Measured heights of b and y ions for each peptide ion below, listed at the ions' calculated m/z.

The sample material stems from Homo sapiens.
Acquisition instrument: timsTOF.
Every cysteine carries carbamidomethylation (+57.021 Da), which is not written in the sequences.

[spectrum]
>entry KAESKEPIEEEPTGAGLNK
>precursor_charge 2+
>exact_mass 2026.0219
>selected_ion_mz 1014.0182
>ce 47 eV
| Mass | norm. int. | annotation |
| ---: | ---: | ---: |
| 544.309 | 0.69 | b5 |
| 559.320 | 0.97 | y6 |
| 660.367 | 0.71 | y7 |
| 673.352 | 0.69 | b6 |
| 757.420 | 0.78 | y8 |
| 883.488 | 0.90 | b8 |
| 1015.505 | 1.00 | y10 |

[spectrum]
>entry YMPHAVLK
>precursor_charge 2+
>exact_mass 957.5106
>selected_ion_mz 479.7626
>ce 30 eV
| Mass | norm. int. | annotation |
| ---: | ---: | ---: |
| 260.197 | 0.23 | y2 |
| 359.265 | 0.27 | y3 |
| 430.302 | 0.67 | y4 |
| 529.223 | 0.19 | b4 |
| 567.361 | 0.71 | y5 |
| 600.260 | 0.23 | b5 |
| 664.414 | 1.00 | y6 |
| 699.328 | 0.09 | b6 |
| 795.455 | 0.27 | y7 |
| 812.412 | 0.21 | b7 |

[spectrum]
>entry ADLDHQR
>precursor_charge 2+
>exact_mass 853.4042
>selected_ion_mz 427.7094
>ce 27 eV
| Mass | norm. int. | annotation |
| ---: | ---: | ---: |
| 303.178 | 0.90 | y2 |
| 415.182 | 0.28 | b4 |
| 440.236 | 0.32 | y3 |
| 555.263 | 1.00 | y4 |
| 668.347 | 0.20 | y5 |
| 680.300 | 0.29 | b6 |
| 783.374 | 0.36 | y6 |

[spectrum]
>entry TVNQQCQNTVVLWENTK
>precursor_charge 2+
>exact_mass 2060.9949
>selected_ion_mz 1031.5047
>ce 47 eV
| Mass | norm. int. | annotation |
| ---: | ---: | ---: |
| 201.123 | 1.00 | b2 |
| 315.166 | 0.75 | b3 |
| 362.203 | 0.58 | y3 |
| 443.225 | 0.35 | b4 |
| 491.246 | 0.78 | y4 |
| 571.283 | 0.57 | b5 |
| 677.325 | 0.69 | y5 |
| 790.409 | 0.99 | y6 |
| 859.373 | 0.26 | b7 |
| 889.478 | 0.67 | y7 |
| 973.416 | 0.40 | b8 |
| 988.546 | 0.41 | y8 |
| 1074.463 | 0.72 | b9 |
| 1089.594 | 0.44 | y9 |
| 1385.684 | 0.85 | b12 |

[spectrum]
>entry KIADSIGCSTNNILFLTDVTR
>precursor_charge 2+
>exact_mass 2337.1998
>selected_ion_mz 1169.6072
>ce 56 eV
| Mass | norm. int. | annotation |
| ---: | ---: | ---: |
| 313.223 | 0.21 | b3 |
| 375.235 | 0.48 | y3 |
| 428.250 | 1.00 | b4 |
| 490.262 | 0.65 | y4 |
| 515.282 | 0.27 | b5 |
| 591.310 | 0.44 | y5 |
| 628.366 | 0.35 | b6 |
| 685.388 | 0.37 | b7 |
| 704.394 | 0.33 | y6 |
| 851.462 | 0.13 | y7 |
| 932.451 | 0.27 | b9 |
| 964.546 | 0.65 | y8 |

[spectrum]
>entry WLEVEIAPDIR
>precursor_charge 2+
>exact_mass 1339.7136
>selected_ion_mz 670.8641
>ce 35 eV
| Mass | norm. int. | annotation |
| ---: | ---: | ---: |
| 288.203 | 0.93 | y2 |
| 300.171 | 0.57 | b2 |
| 429.213 | 0.72 | b3 |
| 500.283 | 1.00 | y4 |
| 571.320 | 0.56 | y5 |
| 657.324 | 0.52 | b5 |
| 684.404 | 0.54 | y6 |
| 770.408 | 0.52 | b6 |
| 813.446 | 0.89 | y7 |
| 912.515 | 0.89 | y8 |
| 1041.557 | 0.37 | y9 |
| 1154.642 | 0.50 | y10 |

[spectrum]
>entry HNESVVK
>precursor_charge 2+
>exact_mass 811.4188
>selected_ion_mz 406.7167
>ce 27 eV
| Mass | norm. int. | annotation |
| ---: | ---: | ---: |
| 381.152 | 0.55 | b3 |
| 468.184 | 0.52 | b4 |
| 561.324 | 0.22 | y5 |
| 567.252 | 1.00 | b5 |
| 675.367 | 0.27 | y6 |

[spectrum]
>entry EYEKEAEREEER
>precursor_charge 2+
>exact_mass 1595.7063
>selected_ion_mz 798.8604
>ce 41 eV
| Mass | norm. int. | annotation |
| ---: | ---: | ---: |
| 293.113 | 0.80 | b2 |
| 304.162 | 1.00 | y2 |
| 433.204 | 0.77 | y3 |
| 562.247 | 0.88 | y4 |
| 718.348 | 0.99 | y5 |
| 750.330 | 0.55 | b6 |
| 1047.470 | 0.39 | y8 |
| 1164.517 | 0.79 | b9 |

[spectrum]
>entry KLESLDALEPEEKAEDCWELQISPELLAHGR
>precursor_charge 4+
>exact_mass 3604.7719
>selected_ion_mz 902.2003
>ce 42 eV
| Mass | norm. int. | annotation |
| ---: | ---: | ---: |
| 369.199 | 0.40 | y3 |
| 440.236 | 0.46 | y4 |
| 446.754 | 0.83 | y8++ |
| 490.270 | 0.61 | y9++ |
| 546.812 | 0.30 | y10++ |
| 553.320 | 0.44 | y5 |
| 610.841 | 0.66 | y11++ |
| 666.405 | 0.50 | y6 |
| 686.372 | 0.44 | b6 |
| 757.409 | 0.54 | b7 |
| 795.447 | 0.24 | y7 |
| 841.928 | 0.44 | b15++ |
| 870.493 | 0.60 | b8 |
| 892.500 | 0.66 | y8 |
| 899.441 | 0.38 | b16++ |
| 979.457 | 0.62 | b17++ |
| 979.532 | 1.00 | y9 |
| 999.536 | 0.54 | b9 |
| 1072.496 | 0.46 | b18++ |
| 1092.616 | 0.39 | y10 |
| 1137.018 | 0.81 | b19++ |
| 1193.560 | 0.52 | b20++ |
| 1220.675 | 0.32 | y11 |
| 1225.631 | 0.39 | b11 |
| 1257.589 | 0.99 | b21++ |
| 1304.129 | 0.47 | y22++ |
| 1357.647 | 0.62 | b23++ |

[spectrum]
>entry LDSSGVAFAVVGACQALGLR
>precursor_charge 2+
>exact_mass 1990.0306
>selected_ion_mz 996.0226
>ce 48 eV
| Mass | norm. int. | annotation |
| ---: | ---: | ---: |
| 345.224 | 1.00 | y3 |
| 559.272 | 0.45 | b6 |
| 630.309 | 0.58 | b7 |
| 777.378 | 0.77 | b8 |
| 817.435 | 0.45 | y7 |
| 848.415 | 0.68 | b9 |
| 888.472 | 0.95 | y8 |
| 945.493 | 0.98 | y9 |
| 947.483 | 0.29 | b10 |
| 1044.562 | 0.49 | y10 |
| 1143.630 | 0.20 | y11 |
| 1214.667 | 0.21 | y12 |
| 1361.736 | 0.67 | y13 |